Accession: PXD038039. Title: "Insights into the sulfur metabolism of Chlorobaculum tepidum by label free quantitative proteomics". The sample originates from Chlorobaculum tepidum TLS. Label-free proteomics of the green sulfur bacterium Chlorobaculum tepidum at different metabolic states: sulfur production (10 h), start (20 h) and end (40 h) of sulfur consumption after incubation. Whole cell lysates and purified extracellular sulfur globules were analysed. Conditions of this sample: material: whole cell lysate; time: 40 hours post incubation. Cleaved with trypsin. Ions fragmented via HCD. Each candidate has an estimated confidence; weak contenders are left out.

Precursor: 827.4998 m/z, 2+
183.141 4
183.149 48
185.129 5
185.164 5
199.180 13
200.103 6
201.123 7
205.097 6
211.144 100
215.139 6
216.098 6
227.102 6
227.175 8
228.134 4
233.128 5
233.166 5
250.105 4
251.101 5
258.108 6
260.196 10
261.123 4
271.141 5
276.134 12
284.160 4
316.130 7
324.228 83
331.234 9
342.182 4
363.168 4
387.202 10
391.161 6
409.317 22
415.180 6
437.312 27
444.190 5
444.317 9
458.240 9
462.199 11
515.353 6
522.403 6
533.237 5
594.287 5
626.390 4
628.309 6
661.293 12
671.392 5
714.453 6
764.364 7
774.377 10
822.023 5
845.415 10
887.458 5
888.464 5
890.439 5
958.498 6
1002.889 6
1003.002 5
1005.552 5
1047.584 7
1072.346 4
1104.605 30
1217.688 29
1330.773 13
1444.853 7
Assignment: LPIIIGGFEAQAIALK 0.99
Monoisotopic mass: 1652.9865 Da
Matched intensity: 64%
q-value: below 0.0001
Neutral mass: 1652.985 Da
Order taken from the database: L1-P2, G7-E9, A10-Q11, L15-K16
Interpreted peaks: 260.196 -> y2; 331.234 -> y3; 444.317 -> y4; 515.353 -> y5; 714.453 -> y7; 1047.584 -> y10; 1104.605 -> y11; 1217.688 -> y12; 1330.773 -> y13; 211.144 -> b2; 324.228 -> b3; 437.312 -> b4; 626.390 -> y6-NH3; 183.149 -> a2; 409.317 -> a4; 185.129 -> internal AI; 199.180 -> internal II-CO; 200.103 -> internal AQ; 205.097 -> internal GF; 227.175 -> internal II; 228.134 -> internal IGG; 271.141 -> internal AQA; 391.161 -> internal GGFE